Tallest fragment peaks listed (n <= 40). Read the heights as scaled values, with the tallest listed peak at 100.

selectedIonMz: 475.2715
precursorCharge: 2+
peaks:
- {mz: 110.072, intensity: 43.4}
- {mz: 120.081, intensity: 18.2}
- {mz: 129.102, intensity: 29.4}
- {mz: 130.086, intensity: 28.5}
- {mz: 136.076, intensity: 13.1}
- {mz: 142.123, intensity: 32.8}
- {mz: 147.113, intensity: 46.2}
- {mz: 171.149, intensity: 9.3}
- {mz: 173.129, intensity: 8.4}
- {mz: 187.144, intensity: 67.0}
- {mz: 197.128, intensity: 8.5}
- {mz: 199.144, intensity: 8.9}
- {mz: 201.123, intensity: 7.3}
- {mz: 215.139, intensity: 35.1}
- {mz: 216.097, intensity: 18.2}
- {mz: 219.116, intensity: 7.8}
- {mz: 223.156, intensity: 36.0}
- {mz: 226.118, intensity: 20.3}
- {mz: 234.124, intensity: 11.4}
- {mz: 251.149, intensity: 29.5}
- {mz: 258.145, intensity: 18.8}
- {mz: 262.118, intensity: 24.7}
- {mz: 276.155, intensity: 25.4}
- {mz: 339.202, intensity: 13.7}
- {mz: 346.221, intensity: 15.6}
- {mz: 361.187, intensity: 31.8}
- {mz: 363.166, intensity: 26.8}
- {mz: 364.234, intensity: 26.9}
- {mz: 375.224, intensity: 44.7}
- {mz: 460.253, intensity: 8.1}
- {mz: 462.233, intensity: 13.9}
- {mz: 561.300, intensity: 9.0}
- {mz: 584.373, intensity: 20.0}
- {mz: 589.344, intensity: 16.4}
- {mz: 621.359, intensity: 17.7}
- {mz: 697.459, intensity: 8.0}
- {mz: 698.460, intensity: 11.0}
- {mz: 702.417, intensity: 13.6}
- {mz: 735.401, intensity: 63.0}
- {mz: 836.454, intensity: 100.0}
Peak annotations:
* 147.113 = y1 +K
* 276.155 = y2 +E
* 375.224 = y3 +V
* 621.359 = y5 +FV
* 735.401 = y6 +N
* 836.454 = y7 +T
* 215.139 = b2 +IT
* 129.102 = y1-H2O
* 130.086 = y1-NH3
* 258.145 = y2-H2O
* 197.128 = b2-H2O
* 187.144 = a2
* 171.149 = VV-CO internal
* 199.144 = VV internal
* 216.097 = TN internal
* 234.124 = NF-CO internal
* 262.118 = NF internal
* 361.187 = NFV internal
* 363.166 = TNF internal
* 460.253 = NFVV internal
* 462.233 = TNFV internal
* 120.081 = immonium F
Proposed sequence: ITNFVVEK
ID confidence: high
Formula: C44H72N10O13; Precursor mass error: +0.4 ppm; Share of listed intensity explained: 66%; Backbone bonds with an ion: 6 of 7; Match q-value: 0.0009; Measured neutral mass: 948.528 Da; Stretches of unproven order: F4-V5

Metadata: Organism: Danio rerio. Sample conditions: material: larval heads. The sample was digested using trypsin. These spectra were measured on Q Exactive. Multiply charged fragments may be listed at their singly charged m/z, since the data were charge-deconvoluted.